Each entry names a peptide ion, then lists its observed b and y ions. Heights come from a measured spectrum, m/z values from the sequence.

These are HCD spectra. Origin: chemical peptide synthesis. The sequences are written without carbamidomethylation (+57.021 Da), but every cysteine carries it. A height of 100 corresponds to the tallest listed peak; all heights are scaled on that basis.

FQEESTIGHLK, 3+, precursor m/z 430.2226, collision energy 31
147.113 24 y1
199.132 3 y3^2+
227.642 5 y4^2+
260.197 25 y2
276.134 31 b2
284.184 7 y5^2+
334.708 4 y6^2+
378.224 9 y7^2+
397.256 12 y3
405.177 13 b3
442.745 2 y8^2+
454.277 100 y4
507.267 3 y9^2+
534.219 10 b4
567.361 47 y5
571.296 2 y10^2+
621.251 3 b5
668.409 16 y6
755.441 22 y7
884.484 7 y8

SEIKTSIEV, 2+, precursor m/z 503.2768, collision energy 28
118.086 100 y1
217.082 73 b2
247.129 18 y2
330.166 7 b3
444.737 6 b8^2+
458.261 15 b4
548.293 4 y5
559.309 46 b5
646.341 43 b6
676.388 36 y6
759.425 64 b7
789.472 63 y7
888.467 55 b8

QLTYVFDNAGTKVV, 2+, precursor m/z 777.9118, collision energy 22
118.086 6 y1
217.155 24 y2
242.150 85 b2
343.198 39 b3
345.250 23 y3
446.297 8 y4
503.319 22 y5
506.261 12 b4
525.285 3 y10^2+
574.356 12 y6
605.329 31 b5
606.817 5 y11^2+
657.340 7 y12^2+
669.838 22 b12^2+
688.399 18 y7
719.372 90 b13^2+
752.398 7 b6
803.426 36 y8
867.425 4 b7
950.494 100 y9
1049.563 47 y10
1052.505 5 b9
1210.574 8 b11
1212.626 34 y11
1313.674 53 y12
1338.669 4 b12

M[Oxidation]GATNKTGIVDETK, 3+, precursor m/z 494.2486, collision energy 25
147.113 22 y1
205.064 36 b2
248.160 54 y2
276.101 83 b3
296.153 17 y5^2+
310.147 6 b6^2+
352.695 4 y6^2+
360.671 11 b7^2+
377.149 5 b4
377.203 13 y3
381.206 2 y7^2+
389.182 8 b8^2+
431.729 38 y8^2+
445.724 9 b9^2+
491.192 5 b5
492.230 43 y4
495.258 6 b10^2+
495.777 9 y9^2+
552.798 21 y10^2+
591.298 100 y5
603.322 92 y11^2+
617.293 9 b12^2+
619.287 12 b6
638.841 48 y12^2+
667.352 94 y13^2+
704.383 14 y6
720.334 2 b7
761.404 54 y7
777.356 21 b8
862.452 29 y8
890.440 9 b9
990.547 2 y9

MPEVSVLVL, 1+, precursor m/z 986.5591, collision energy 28
229.101 7 b2
231.170 3 y2
358.143 44 b3
457.212 61 b4
544.244 52 b5
643.312 83 b6
756.396 100 b7
855.464 54 b8

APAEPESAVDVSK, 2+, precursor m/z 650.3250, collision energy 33
147.113 31 y1
169.097 54 b2
234.145 20 y2
240.134 37 b3
333.213 7 y3
369.177 43 b4
448.240 10 y4
466.240 20 y9^2+
614.806 21 y12^2+
705.378 13 y7
834.420 11 y8
931.473 100 y9
1060.516 11 y10
1131.553 18 y11

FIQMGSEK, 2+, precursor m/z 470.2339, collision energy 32
147.113 20 y1
261.160 23 b2
276.128 1 y5^2+
276.155 10 y2
340.158 3 y6^2+
363.187 13 y3
389.218 9 b3
396.700 3 y7^2+
420.209 47 y4
551.249 62 y5
664.312 2 b6
679.308 100 y6
792.392 27 y7

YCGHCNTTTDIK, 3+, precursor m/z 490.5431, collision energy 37
147.113 100 y1
260.197 72 y2
289.163 3 y5^2+
324.101 6 b2
375.224 8 y3
396.631 3 b6^2+
476.271 11 y4
518.182 7 b4
545.253 9 y9^2+
577.319 14 y5
653.779 5 y11^2+
678.212 3 b5
678.367 5 y6
792.255 5 b6
792.410 9 y7
952.440 14 y8

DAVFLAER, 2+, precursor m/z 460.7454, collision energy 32
175.119 16 y1
187.071 45 b2
286.140 17 b3
304.162 4 y2
318.179 1 y5^2+
375.199 26 y3
433.208 1 b4
488.283 44 y4
617.329 1 b6
635.351 100 y5
734.420 21 y6
805.457 1 y7

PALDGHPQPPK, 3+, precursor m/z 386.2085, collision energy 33
147.113 12 y1
169.097 18 b2
171.113 1 y3^2+
244.166 29 y2
282.181 2 b3
283.668 11 y5^2+
296.148 5 b6^2+
341.218 100 y3
344.674 1 b7^2+
352.198 3 y6^2+
380.709 5 y7^2+
397.208 5 b4
408.704 28 b8^2+
438.222 8 y8^2+
454.230 3 b5
457.230 1 b9^2+
469.277 2 y4
494.764 8 y9^2+
530.283 6 y10^2+
566.330 24 y5
591.289 11 b6
688.341 1 b7
703.389 1 y6
760.410 3 y7
816.400 4 b8
875.437 8 y8

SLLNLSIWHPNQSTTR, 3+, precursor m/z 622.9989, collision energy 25
175.119 3 y1
201.123 31 b2
314.207 9 b3
402.204 4 y7^2+
428.250 7 b4
470.733 6 y8^2+
541.334 3 b5
563.773 14 y9^2+
620.315 15 y10^2+
663.831 77 y11^2+
720.373 42 y12^2+
777.395 100 y13^2+
803.401 18 y7
833.937 97 y14^2+
927.530 10 b8
1126.539 3 y9

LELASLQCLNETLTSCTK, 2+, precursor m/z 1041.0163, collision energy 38
147.113 4 y1
243.134 100 b2
248.160 9 y2
356.218 28 b3
408.191 20 y3
427.255 3 b4
495.223 36 y4
514.287 4 b5
596.271 43 y5
627.371 1 b6
709.355 23 y6
755.430 1 b7
810.403 25 y7
915.460 1 b8
939.445 11 y8
1053.488 18 y9
1166.572 11 y10
1326.603 12 y11
1454.661 5 y12
1567.745 1 y13
1654.777 1 y14

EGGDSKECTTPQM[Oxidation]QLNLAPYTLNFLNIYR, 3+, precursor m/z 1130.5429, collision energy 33
175.119 13 y1
338.182 8 y2
451.266 5 y3
565.309 8 y4
574.247 6 b6
678.393 9 y5
703.289 6 b7
707.380 8 y11^2+
825.462 6 y6
939.505 13 y7
953.419 6 b17^2+
1052.589 9 y8
1065.415 13 b10
1153.636 9 y9
1316.700 5 y10
1413.753 100 y11
1484.790 24 y12
1597.874 6 y13
1711.917 8 y14